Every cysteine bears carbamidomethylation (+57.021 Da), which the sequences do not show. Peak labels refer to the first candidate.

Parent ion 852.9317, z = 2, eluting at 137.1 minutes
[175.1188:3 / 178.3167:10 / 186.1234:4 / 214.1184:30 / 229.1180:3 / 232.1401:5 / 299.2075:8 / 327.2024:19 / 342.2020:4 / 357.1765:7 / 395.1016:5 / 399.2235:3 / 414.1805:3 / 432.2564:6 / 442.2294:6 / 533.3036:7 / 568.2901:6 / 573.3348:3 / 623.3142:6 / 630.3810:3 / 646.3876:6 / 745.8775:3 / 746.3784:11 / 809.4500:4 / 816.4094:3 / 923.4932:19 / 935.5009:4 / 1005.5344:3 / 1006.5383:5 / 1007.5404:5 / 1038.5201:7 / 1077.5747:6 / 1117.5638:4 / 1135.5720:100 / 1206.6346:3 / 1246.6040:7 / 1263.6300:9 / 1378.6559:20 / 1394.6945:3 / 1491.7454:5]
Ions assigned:
- 1135.5720: y11
- 214.1184: b2
- 1378.6559: y13
- 327.2024: b3
- 923.4932: y9
- 746.3784: y14^2+
- 1263.6300: y12
- 299.2075: a3
- 1246.6040: y12-NH3
- 357.1765: int. IDQ
- 533.3036: y5
- 1038.5201: y10
- 646.3876: y6
- 568.2901: y11^2+
- 442.2294: b4
- 432.2564: y4
- 623.3142: y12-H2O^2+
- 1491.7454: y14
- 232.1401: y2
- 809.4500: y7
- 342.2020: int. LID
- 1117.5638: y11-H2O
- 186.1234: a2
- 175.1188: y1
- 229.1180: int. ID
Peptide: [Carbamyl]-GLIDQPDGGYLTSLGR
Reliability: more likely than not, 80%
Lower-ranked matches: other [less likely, 20%]
Precursor neutral mass: 1703.849 Da

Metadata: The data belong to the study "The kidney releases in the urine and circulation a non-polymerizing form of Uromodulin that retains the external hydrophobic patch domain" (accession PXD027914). Peptides were generated by digestion with trypsin. Fragmentation | HCD.